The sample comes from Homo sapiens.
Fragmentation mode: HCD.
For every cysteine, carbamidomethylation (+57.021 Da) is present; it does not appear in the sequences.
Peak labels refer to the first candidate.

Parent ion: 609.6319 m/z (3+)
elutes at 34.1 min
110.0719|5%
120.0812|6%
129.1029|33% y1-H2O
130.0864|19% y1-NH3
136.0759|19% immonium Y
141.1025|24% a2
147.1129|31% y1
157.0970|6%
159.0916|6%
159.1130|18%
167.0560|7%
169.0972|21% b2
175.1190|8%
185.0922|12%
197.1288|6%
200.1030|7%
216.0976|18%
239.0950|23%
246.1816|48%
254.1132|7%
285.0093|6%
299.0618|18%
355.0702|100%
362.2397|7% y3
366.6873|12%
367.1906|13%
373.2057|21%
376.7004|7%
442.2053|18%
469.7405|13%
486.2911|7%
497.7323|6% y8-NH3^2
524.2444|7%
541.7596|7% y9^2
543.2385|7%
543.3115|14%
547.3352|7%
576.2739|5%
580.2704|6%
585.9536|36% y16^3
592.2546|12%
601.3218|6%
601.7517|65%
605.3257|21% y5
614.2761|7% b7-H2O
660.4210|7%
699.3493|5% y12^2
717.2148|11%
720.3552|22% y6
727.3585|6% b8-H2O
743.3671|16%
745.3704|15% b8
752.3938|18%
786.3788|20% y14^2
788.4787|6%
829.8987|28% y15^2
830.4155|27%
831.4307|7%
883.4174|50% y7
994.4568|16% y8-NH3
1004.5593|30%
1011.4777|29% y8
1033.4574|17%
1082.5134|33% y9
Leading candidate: APSSSTTLAQYDNESKK - very strong
Elemental formula: C76H123N21O31; Error: +2.5 ppm; Matched intensity: 41%; Source protein: Cytoplasmic tyrosine-protein kinase BMX (BMX, P51813); Taxon: Homo sapiens; Measured neutral mass: 1825.874 Da; Order not shown by the fragments: T6-L8, N13-E14, S15-K16